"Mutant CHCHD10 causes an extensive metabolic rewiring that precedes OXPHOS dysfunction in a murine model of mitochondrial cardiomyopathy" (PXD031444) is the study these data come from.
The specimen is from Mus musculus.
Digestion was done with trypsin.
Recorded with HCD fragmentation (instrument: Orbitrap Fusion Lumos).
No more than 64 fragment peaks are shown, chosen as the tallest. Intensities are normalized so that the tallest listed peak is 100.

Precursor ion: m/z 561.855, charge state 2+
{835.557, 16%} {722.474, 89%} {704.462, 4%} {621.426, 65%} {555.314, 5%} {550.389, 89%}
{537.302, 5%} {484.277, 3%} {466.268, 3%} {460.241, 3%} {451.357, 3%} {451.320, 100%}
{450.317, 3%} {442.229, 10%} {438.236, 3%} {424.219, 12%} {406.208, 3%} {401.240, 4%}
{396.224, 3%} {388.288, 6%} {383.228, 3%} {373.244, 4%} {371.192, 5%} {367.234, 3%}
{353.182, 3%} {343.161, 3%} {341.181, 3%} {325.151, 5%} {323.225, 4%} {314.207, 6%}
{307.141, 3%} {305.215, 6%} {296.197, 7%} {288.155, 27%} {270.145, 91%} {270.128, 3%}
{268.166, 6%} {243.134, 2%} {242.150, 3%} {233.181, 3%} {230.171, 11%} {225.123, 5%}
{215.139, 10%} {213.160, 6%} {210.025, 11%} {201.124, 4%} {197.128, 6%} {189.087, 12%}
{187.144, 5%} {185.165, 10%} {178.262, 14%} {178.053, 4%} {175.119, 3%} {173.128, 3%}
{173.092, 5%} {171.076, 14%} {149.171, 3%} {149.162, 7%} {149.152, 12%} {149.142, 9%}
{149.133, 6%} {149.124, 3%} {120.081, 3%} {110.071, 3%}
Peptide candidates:
* STVITAVK[TMTpro]	near certain, 99%
Mods: a TMTpro tag on K8; Molecular formula: C44[13C]7H92N10[15N]2O15; Theoretical neutral mass: 1121.6981 Da; Explained intensity: 75%; From protein: Cullin-associated NEDD8-dissociated protein 2 (Cand2, Q6ZQ73); Location: 987-994; Observed mass: 1121.695 Da
Explained peaks: 451.320 y1 | 550.389 y2 | 621.426 y3 | 722.474 y4 | 835.557 y5 | 189.087 b2 | 288.155 b3 | 401.240 b4 | 704.462 y4-H2O | 171.076 b2-H2O | 270.145 b3-H2O | 383.228 b4-H2O | 484.277 b5-H2O | 555.314 b6-H2O | 373.244 a4 | 173.092 internal-TA | 173.128 internal-TV-CO | 185.165 internal-VI-CO | 187.144 internal-IT-CO | 197.128 internal-IT-H2O | 201.124 internal-TV | 213.160 internal-VI | 215.139 internal-IT | 296.197 internal-TVI-H2O | 314.207 internal-TVI | 305.215 cleaved tag